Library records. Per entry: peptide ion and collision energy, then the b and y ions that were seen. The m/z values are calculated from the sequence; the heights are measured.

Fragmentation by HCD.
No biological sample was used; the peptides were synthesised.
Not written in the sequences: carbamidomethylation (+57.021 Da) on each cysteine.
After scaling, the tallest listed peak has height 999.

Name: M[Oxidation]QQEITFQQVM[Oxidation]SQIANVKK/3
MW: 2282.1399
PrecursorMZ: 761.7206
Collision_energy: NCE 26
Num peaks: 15
275.208 125 y2
276.101 500 b2
404.160 125 b3
533.202 250 b4
559.356 250 y5
646.286 250 b5
695.380 250 y12++
747.334 250 b6
768.914 250 y13++
819.438 874 y14++
875.980 500 y15++
887.531 250 y8
940.501 624 y16++
1004.530 999 y17++
1034.566 375 y9

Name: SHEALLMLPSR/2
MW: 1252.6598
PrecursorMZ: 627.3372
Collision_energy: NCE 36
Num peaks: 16
175.119 110 y1
225.098 999 b2
262.151 10 y2
354.141 400 b3
359.204 180 y3
425.178 230 b4
472.288 110 y4
538.262 70 b5
583.821 50 y10++
603.328 240 y5
651.346 50 b6
716.412 330 y6
782.387 20 b7
829.496 270 y7
900.534 599 y8
1029.576 729 y9

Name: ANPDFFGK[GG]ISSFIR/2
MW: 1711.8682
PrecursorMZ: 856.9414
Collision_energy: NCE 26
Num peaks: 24
175.119 30 y1
186.087 50 b2
288.203 10 y2
398.167 30 b4
435.271 20 y3
522.303 50 y4
545.235 50 b5
609.336 110 y5
658.362 30 y10++
692.304 50 b6
715.875 10 y11++
722.420 90 y6
749.325 10 b7
764.401 999 y12++
821.423 40 y13++
964.557 40 y7
991.463 30 b8
1021.579 180 y8
1104.547 30 b9
1168.647 140 y9
1191.579 10 b10
1315.716 60 y10
1430.743 20 y11
1527.795 40 y12

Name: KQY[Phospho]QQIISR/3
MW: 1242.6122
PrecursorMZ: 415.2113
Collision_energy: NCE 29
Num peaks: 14
175.119 220 y1
188.121 20 y3++
250.599 30 b3++
257.161 60 b2
262.151 360 y2
314.628 130 b4++
375.235 999 y3
378.657 60 b5++
488.319 370 y4
500.190 170 b3
616.378 130 y5
628.249 200 b4
756.308 180 b5
869.392 10 b6

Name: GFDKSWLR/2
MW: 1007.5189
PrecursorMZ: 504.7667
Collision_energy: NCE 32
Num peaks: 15
175.119 230 y1
205.097 210 b2
288.203 80 y2
320.124 60 b3
345.208 160 y5++
402.722 240 y6++
448.219 20 b4
474.282 240 y3
476.256 170 y7++
535.251 40 b5
561.314 999 y4
689.409 380 y5
721.330 10 b6
804.436 639 y6
834.414 20 b7